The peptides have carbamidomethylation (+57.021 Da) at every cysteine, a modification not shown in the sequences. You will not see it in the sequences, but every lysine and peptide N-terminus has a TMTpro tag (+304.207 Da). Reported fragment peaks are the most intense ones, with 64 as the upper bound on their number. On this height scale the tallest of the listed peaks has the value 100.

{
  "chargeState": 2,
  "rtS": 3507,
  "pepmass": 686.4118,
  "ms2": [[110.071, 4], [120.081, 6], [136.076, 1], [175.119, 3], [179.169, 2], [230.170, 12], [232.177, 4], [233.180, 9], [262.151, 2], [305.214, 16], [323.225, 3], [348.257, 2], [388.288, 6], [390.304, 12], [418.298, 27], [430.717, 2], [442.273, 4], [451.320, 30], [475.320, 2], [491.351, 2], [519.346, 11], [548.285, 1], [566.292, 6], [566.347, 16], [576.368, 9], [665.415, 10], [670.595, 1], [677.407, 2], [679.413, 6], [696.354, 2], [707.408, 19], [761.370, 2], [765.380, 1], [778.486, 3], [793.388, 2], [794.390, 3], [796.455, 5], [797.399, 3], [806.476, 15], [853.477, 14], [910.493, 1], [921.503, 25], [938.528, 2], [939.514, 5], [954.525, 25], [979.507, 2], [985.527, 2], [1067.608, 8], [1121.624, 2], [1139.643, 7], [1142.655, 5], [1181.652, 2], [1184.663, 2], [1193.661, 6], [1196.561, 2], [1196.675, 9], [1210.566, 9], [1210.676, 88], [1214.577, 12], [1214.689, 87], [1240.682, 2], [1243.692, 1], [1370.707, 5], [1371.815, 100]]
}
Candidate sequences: {"LTGMVDK": "99%"}
Modifications: only the fixed ones | Precursor mass error: +0.1 ppm | Explained intensity: 50% | Cleavages seen: 6 of 6 | From protein: G1 to S phase transition 1 (Gspt1, M0RC00) | Protein positions: 234-240 | Residues the ladder does not order: none
Fragment annotation: 305.214 -> whole tag; 390.304 -> a1; 418.298 -> b1; 451.320 -> y1; 491.351 -> a2; 519.346 -> b2; 566.347 -> y2; 576.368 -> b3; 665.415 -> y3; 677.407 -> parent-H2O++; 679.413 -> a4; 707.408 -> b4; 778.486 -> a5; 796.455 -> y4; 806.476 -> b5; 853.477 -> y5; 921.503 -> b6; 954.525 -> y6; 1371.815 -> parent

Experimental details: Source species: Rattus norvegicus. Sample conditions: material: hippocampus; time: aged (70 weeks old at start); tmt mix: ethanol gavage and water gavage rats; fraction: 11. Peptides were produced with trypsin as the protease. Measurements were performed with Q Exactive HF as the instrument.